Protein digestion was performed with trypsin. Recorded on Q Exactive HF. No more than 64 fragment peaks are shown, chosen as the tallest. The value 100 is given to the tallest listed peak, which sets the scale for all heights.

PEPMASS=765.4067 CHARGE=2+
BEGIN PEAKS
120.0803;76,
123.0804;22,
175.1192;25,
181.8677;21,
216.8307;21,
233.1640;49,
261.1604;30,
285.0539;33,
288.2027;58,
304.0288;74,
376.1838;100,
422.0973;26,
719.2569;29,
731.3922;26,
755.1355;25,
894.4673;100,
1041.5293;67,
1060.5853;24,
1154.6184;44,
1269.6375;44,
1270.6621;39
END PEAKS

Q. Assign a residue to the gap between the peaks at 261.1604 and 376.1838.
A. A gap of 115.0234 fits aspartate (D), residue mass 115.0269.

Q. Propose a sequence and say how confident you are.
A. LFDLFYQLSDIR
Reliability: 99%

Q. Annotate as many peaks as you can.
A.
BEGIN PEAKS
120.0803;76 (imm F),
123.0804;22 (?),
175.1192;25 (y1),
181.8677;21 (?),
216.8307;21 (?),
233.1640;49 (a2),
261.1604;30 (b2),
285.0539;33 (?),
288.2027;58 (y2),
304.0288;74 (?),
376.1838;100 (b3),
422.0973;26 (?),
719.2569;29 (?),
731.3922;26 (y6),
755.1355;25 (?),
894.4673;100 (y7),
1041.5293;67 (y8),
1060.5853;24 (?),
1154.6184;44 (y9),
1269.6375;44 (y10),
1270.6621;39 (?)
END PEAKS

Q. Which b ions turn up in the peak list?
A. b2 and b3.

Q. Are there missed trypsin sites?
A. Zero.